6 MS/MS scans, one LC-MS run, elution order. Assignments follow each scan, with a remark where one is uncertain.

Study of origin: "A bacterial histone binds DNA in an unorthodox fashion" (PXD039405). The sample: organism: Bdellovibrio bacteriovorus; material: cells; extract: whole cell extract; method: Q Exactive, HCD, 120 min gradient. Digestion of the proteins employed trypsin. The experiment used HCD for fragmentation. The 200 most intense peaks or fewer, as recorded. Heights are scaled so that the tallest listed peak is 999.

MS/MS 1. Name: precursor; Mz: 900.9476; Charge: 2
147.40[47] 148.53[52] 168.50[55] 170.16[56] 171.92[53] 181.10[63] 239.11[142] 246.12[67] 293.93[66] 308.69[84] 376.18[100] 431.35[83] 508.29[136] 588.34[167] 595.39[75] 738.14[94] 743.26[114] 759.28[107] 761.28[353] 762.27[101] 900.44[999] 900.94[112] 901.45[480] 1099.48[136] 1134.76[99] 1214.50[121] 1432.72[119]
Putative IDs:
1. HTEYDDPQLIVIDGGK selected as M+1 - 90%
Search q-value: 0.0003
Precursor neutral mass: 1799.881 Da (M+1 peak)
Residues the ladder does not order: H1-T2, Y4-D6, P7-L9, V11-I12, D13-K16
Matched peaks: 239.11 b2, 376.18 y4, 588.34 y6, 743.26 b6-H2O, 761.28 b6, 762.27 b6 isotope, 900.44 precursor++, 900.94 precursor++ isotope, 1099.48 b9, 1432.72 y13

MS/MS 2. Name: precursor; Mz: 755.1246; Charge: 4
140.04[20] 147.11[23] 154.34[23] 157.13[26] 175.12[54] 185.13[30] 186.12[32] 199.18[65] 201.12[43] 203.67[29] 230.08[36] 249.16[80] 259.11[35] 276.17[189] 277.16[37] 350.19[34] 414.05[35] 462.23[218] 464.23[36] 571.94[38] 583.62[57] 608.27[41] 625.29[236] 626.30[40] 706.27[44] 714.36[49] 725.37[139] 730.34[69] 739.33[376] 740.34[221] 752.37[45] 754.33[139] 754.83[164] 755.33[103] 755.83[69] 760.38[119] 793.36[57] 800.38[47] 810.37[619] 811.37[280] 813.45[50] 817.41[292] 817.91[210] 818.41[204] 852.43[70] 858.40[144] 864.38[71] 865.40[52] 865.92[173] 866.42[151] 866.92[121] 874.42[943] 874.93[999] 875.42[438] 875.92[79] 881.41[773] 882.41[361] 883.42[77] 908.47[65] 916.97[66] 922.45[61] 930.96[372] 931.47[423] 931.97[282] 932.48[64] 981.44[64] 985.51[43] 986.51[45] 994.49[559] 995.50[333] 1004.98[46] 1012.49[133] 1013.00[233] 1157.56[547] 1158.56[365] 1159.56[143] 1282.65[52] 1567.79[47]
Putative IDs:
1. KAEQWATGLK[+57.0215]YDANNIYLAANYGETR - 70%
Precursor neutral mass: 3016.469 Da
Matched peaks: 157.13 int LA-CO, 175.12 y1, 185.13 int LA, 249.16 int IY-CO, 276.17 y2, 277.16 int IY, 462.23 y4, 608.27 y5-NH3, 625.29 y5, 626.30 y5 isotope, 714.36 b6, 739.33 y6, 740.34 y6 isotope, 760.38 b13++, 793.36 y7-NH3, 810.37 y7, 811.37 y7 isotope, 817.41 b14++, 817.91 b14++ isotope, 818.41 b14++ 2nd isotope, 864.38 y8-NH3, 865.92 b15-NH3++, 866.42 b15-NH3++ isotope, 866.92 b15-NH3++ 2nd isotope, 874.42 b15++, 874.93 b15++ isotope, 875.42 b15++ 2nd isotope, 875.92 b15++ 3rd isotope, 881.41 y8, 882.41 y8 isotope, 883.42 y8 2nd isotope, 922.45 b16-NH3++, 930.96 b16++, 931.47 b16++ isotope, 931.97 b16++ 2nd isotope, 985.51 b9, 986.51 b9 isotope, 994.49 y9, 995.50 y9 isotope, 1012.49 b17++, 1013.00 b17++ isotope, 1157.56 y10, 1158.56 y10 isotope, 1159.56 y10 2nd isotope

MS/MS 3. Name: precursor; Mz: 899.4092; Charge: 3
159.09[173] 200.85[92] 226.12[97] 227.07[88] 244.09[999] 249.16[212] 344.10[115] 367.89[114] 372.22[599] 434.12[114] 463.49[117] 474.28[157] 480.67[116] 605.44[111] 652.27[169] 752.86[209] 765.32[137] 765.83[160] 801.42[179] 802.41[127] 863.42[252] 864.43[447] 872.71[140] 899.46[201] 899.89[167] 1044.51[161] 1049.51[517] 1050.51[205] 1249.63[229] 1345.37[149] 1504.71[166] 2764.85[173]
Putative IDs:
1. DQMPVRDM[+15.9949]EDNVTVWNFETPQK selected as M+1 - 45%
2. DQM[+15.9949]PVRDMEDNVTVWNFETPQK selected as M+1 - 10%
Same sequence; the site is what is uncertain.
Precursor neutral mass: 2695.206 Da (M+1 peak)
Matched peaks under the best match: 159.09 Imm-W, 226.12 int PQ, 227.07 b2-NH3, 244.09 b2, 372.22 y3, 765.32 b13-H2O++, 863.42 y7, 864.43 y7 isotope, 1049.51 y8, 1050.51 y8 isotope, 1249.63 y10

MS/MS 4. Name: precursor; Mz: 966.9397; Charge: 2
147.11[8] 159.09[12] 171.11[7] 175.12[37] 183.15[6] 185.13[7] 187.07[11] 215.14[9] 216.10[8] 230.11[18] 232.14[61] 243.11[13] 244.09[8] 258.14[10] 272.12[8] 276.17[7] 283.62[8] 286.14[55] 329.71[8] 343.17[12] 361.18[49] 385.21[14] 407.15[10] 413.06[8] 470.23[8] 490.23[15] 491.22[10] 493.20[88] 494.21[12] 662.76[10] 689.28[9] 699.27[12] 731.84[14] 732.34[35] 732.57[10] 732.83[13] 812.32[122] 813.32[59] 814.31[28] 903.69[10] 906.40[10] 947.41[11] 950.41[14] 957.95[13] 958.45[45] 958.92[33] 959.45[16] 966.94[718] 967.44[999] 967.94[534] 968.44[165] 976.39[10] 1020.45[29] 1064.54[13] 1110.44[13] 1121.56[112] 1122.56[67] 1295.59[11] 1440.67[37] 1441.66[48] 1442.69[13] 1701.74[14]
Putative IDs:
1. GANLDFGDYGLQAVEEGR with a sodium ion in place of a proton (+21.982 Da); the site is not settled - 40%
Precursor neutral mass: 1931.865 Da
Matched peaks: 171.11 int GL, 175.12 y1, 187.07 int EG, 232.14 y2, 243.11 b3, 343.17 y3-H2O, 361.18 y3, 490.23 y4, 493.20 b5, 494.21 b5 isotope, 812.32 b8, 813.32 b8 isotope, 966.94 precursor++, 967.44 precursor++ isotope, 967.94 precursor++ 2nd isotope, 968.44 precursor++ 3rd isotope, 1121.56 y10, 1122.56 y10 isotope, 1440.67 y13, 1701.74 b16

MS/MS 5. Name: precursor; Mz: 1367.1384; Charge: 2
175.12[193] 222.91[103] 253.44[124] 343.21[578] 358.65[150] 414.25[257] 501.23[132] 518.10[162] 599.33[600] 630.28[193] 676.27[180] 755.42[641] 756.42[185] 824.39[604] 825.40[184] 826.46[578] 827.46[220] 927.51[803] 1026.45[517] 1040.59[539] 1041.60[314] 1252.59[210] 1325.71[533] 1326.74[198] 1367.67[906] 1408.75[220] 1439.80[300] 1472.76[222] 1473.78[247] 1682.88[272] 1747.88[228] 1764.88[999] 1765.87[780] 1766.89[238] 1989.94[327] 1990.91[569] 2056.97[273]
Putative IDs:
1. AGVSADEIDEC[+57.0215]IM[+15.9949]GEVLTAGVGQAPAR selected as M+1 - 90%
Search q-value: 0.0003
Precursor neutral mass: 2732.262 Da (M+1 peak)
Residues the ladder does not order: A1-D6, D9-I12, G14-V16, G20-V21, G22-Q23, P25-A26
Matched peaks: 175.12 y1, 343.21 y3, 414.25 y4, 501.23 b6, 599.33 y6, 630.28 b7, 755.42 y8, 756.42 y8 isotope, 826.46 y9, 827.46 y9 isotope, 927.51 y10, 1040.59 y11, 1041.60 y11 isotope, 1325.71 y14, 1408.75 y15-CH4SO, 1472.76 y15, 1989.94 y19

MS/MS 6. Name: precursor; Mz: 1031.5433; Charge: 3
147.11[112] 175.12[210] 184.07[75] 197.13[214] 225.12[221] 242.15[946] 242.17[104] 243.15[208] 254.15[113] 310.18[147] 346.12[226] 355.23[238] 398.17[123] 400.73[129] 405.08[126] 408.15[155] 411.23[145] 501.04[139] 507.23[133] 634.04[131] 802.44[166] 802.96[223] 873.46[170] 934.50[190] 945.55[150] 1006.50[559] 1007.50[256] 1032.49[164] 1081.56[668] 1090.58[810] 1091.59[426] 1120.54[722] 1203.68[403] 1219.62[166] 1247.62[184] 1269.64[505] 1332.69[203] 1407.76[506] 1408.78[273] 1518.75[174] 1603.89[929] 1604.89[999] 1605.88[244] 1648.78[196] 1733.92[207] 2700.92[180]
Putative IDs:
1. IQLN[+0.9840]GDGGLLTYIEGTILVNPHM[+15.9949]TITYK selected as M+1 - 60%
2. IQLNGDGGLLTYIEGTILVNPHM[+15.9949]TITYK selected as M+2 - 25%
A deamidated peptide is hard to tell from a heavier isotope of the unmodified one.
Precursor neutral mass: 3091.608 Da (M+1 peak)
Matched peaks under the best match: 147.11 y1, 225.12 b2-NH3, 242.15 b2, 243.15 b2 isotope, 254.15 y4-NH3++, 310.18 y2, 355.23 b3, 411.23 y3, 802.44 y14++, 1006.50 y8, 1007.50 y8 isotope, 1120.54 y9, 1219.62 y10, 1332.69 y11